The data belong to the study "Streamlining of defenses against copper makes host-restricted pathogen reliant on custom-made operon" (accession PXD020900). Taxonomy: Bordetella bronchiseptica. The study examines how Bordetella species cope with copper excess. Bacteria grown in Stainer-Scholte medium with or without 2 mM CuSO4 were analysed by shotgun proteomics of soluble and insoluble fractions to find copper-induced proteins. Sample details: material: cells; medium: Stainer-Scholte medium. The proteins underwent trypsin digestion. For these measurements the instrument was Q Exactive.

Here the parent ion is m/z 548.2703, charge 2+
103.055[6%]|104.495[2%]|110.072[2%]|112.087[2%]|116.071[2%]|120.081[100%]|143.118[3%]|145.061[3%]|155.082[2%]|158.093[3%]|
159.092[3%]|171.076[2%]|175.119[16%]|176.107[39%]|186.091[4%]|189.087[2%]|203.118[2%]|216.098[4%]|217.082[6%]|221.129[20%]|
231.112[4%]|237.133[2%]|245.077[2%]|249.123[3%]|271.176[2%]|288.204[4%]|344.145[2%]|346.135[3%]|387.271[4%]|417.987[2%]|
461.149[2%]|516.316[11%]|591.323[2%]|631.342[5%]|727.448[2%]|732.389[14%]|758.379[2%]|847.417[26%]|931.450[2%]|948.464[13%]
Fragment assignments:
175.119,y1 +R
288.204,y2 +L
387.271,y3 +V
516.316,y4 +E
631.342,y5 +D
732.389,y6 +T
847.417,y7 +D
948.464,y8 +T
249.123,b2 +FT
158.093,y1-NH3
271.176,y2-NH3
231.112,b2-H2O
221.129,a2
189.087,TD-CO internal
217.082,TD internal
245.077,DE internal
344.145,DEV internal
461.149,DTDE internal
112.087,immonium R-NH3
120.081,immonium F
Possible peptides:
1. FTDTDEVLR	99%
Modified residues: none | Calculated monoisotopic mass: 1094.5244 Da | Matched intensity: 73% | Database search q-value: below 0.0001 | Protein: Aldehyde dehydrogenase (NAD) family protein (L490_4892, A0ABR4RFT1) | Organism: Bordetella bronchiseptica | Measured neutral mass: 1094.526 Da